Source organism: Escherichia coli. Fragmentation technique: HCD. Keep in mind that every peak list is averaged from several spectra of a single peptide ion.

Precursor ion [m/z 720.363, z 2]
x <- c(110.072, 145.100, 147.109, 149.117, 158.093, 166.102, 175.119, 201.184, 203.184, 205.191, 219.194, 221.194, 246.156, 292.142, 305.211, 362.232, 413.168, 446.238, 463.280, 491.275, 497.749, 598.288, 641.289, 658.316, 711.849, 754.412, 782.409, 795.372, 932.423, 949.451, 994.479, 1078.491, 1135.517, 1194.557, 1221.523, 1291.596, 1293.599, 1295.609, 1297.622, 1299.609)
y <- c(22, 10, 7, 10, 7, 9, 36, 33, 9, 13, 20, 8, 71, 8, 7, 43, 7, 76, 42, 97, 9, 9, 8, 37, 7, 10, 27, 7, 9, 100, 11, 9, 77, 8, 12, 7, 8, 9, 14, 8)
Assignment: [+304.2054]-GEPGHPDAEAR (confidence 99%)
PTMs: an iTRAQ 8-plex tag on the N-terminus
Calculated mass: 1438.7108 Da
Backbone bonds with an ion: 7 of 10
Order not shown by the fragments: P3-G4, P6-D7, A8-E9
Peak assignments: 175.119 (y1 +R), 246.156 (y2 +A), 446.238 (y4 +AE), 658.316 (y6 +PD), 795.372 (y7 +H), 949.451 (y9 +PG), 1078.491 (y10 +E), 362.232 (b1 +[+304.2054]-G), 491.275 (b2 +E), 782.409 (b5 +PGH), 994.479 (b7 +PD), 497.749 (b7++), 1194.557 (b9 +AE), 158.093 (y1-NH3), 641.289 (y6-NH3), 932.423 (y9-NH3), 463.280 (a2), 754.412 (a5), 711.849 (p-NH3++), 292.142 (internal-PGH), 413.168 (internal-PDAE), 110.072 (imm(H)), 305.211 (intact tag)